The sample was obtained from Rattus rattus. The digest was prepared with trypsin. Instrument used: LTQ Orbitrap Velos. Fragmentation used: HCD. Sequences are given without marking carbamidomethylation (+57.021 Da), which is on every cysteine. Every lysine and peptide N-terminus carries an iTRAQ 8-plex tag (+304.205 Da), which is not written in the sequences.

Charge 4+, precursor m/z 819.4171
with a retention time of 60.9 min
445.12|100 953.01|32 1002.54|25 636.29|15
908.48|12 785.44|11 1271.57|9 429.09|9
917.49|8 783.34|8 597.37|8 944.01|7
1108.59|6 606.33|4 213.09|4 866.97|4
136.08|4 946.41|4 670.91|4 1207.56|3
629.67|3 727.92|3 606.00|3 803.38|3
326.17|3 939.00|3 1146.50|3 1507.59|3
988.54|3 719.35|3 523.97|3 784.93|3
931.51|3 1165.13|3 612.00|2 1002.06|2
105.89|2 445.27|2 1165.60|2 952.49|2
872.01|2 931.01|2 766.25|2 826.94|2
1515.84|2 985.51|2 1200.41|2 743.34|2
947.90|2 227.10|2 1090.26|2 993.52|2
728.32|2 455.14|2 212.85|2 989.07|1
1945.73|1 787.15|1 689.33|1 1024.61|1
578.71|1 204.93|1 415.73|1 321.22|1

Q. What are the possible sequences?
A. ELDKVFNDYTAVPDLYFENAM[+15.9949]R (0.99)

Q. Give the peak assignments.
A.
  136.08 imm. Y
  213.09 internal-PD
  326.17 internal-PDL
  597.37 b5++
  670.91 b6++
  719.35 y6-CH4SO
  727.92 b7++
  783.34 y6
  785.44 b8++
  866.97 b9++
  908.48 b10-H2O++
  917.49 b10++
  944.01 b11-H2O++
  946.41 y7
  953.01 b11++
  1002.54 b12++
  1108.59 b14++
  1165.13 b15++
  1207.56 y10-CH4SO
  1271.57 y10

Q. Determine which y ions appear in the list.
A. y6, y7 and y10.

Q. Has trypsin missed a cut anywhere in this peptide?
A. The sequence shows 1: after K4.